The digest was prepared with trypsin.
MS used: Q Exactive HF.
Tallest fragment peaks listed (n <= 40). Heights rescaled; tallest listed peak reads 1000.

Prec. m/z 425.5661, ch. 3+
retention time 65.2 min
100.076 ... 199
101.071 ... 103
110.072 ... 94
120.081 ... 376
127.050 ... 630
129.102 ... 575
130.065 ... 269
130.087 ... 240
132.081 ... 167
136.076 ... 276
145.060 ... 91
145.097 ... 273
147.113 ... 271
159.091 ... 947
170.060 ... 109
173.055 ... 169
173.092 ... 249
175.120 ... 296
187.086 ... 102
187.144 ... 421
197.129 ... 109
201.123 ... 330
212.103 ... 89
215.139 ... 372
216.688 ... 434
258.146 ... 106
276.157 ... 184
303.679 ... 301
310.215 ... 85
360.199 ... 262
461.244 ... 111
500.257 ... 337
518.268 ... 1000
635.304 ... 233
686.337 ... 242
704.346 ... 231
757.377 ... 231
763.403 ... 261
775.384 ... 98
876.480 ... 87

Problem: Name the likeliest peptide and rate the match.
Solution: ATLTLAWGTANR - 99%

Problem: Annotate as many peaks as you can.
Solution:
- a2, 145.097
- imm(W), 159.091
- b2, 173.092
- y1, 175.120
- y3, 360.199
- y4, 461.244
- y5-H2O, 500.257
- y5, 518.268
- y6-H2O, 686.337
- y6, 704.346
- y7-H2O, 757.377
- y7, 775.384

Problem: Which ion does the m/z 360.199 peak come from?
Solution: Ion y3 is the peak at m/z 360.199: the last 3 residues (ANR), charge 1+.